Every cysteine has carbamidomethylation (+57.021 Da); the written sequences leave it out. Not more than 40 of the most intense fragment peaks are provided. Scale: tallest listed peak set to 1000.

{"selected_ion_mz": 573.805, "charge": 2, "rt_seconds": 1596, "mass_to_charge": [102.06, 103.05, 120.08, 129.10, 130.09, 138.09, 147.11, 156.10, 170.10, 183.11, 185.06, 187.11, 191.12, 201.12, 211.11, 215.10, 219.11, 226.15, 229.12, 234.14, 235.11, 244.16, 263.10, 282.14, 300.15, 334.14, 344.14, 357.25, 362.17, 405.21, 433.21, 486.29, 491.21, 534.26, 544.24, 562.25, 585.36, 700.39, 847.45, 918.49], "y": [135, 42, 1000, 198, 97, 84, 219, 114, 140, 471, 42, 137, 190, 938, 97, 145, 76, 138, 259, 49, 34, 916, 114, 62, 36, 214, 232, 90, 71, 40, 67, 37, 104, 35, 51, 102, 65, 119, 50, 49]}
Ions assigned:
102.06	a1
120.08	F immonium
129.10	y1-18
130.09	y1-17
147.11	y1
187.11	DV-28 internal
191.12	AF-28 internal
201.12	a2
211.11	b2-18
215.10	DV internal
219.11	AF internal
226.15	y2-18
229.12	b2
235.11	FD-28 internal
244.16	y2
263.10	FD internal
282.14	b3-18
300.15	b3
334.14	AFD internal
344.14	DVE internal
357.25	y3
362.17	FDV internal
433.21	VAFD internal
486.29	y4
491.21	FDVE internal
534.26	a5
544.24	b5-18
562.25	b5
585.36	y5
700.39	y6
847.45	y7
918.49	y8
Suggested sequence: EVAFDVEIPK
Probability correct: 99%
Chemical formula: C53H83N11O17; Cleavages seen: 8 of 9; Source protein: Inter-alpha-trypsin inhibitor heavy chain H1 (ITIH1, A0A9L0S1S1); Observed mass: 1145.595 Da; Residues whose order the peaks leave open: E1-V2

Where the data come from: The sample material stems from Equus caballus. The sample: material: synovial fluid; extract: ProteoMiner depleted. The proteins were cleaved with trypsin. Recorded on Q Exactive.